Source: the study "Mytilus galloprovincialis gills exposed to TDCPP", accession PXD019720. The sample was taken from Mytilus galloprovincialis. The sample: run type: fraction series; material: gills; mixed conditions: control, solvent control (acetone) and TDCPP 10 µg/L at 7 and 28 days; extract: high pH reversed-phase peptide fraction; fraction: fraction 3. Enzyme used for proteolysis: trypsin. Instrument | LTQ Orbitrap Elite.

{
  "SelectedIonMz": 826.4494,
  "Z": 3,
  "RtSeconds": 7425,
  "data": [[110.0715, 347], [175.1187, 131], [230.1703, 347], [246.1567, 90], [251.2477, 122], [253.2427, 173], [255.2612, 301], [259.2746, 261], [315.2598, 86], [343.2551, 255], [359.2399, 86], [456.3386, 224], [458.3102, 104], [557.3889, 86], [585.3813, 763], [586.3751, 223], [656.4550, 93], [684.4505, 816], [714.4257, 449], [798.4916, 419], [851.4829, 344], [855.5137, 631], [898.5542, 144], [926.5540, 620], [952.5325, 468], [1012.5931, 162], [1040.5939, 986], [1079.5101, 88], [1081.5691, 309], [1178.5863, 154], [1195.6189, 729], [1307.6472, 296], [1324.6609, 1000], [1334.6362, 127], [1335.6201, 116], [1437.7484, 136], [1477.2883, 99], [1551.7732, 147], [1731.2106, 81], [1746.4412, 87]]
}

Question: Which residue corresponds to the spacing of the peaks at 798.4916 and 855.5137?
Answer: The gap amounts to 57.0221; the matching residue is glycine (G) at residue mass 57.0215.

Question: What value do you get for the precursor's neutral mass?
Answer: 2476.326 Da, i.e. (m/z − 1.00728) × 3.

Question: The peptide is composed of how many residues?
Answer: A total of 20 residues.

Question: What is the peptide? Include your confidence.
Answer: (tmt)-ILEVNGANIENETHQQVIAR
Estimated probability: 0.99

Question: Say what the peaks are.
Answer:
175.1187 → y1
246.1567 → y2
359.2399 → y3
458.3102 → y4
714.4257 → y6
851.4829 → y7
952.5325 → y8
1081.5691 → y9
1195.6189 → y10
1324.6609 → y11
1437.7484 → y12
343.2551 → b1
456.3386 → b2
585.3813 → b3
684.4505 → b4
798.4916 → b5
855.5137 → b6
926.5540 → b7
1040.5939 → b8
1178.5863 → y10-NH3
315.2598 → a1
557.3889 → a3
656.4550 → a4
898.5542 → a7
1012.5931 → a8
110.0715 → imm(H)
230.1703 → whole tag

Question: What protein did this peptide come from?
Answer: Na(+)/H(+) exchange regulatory cofactor NHE-RF1 (MGAL_10B090183, A0A8B6EU84), residues 244 to 263.

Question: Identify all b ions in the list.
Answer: b1, b2, b3, b4, b5, b6, b7 and b8.

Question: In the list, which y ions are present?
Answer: y1, y2, y3, y4, y6, y7, y8, y9, y10, y11 and y12.

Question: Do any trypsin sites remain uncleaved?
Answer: There are none.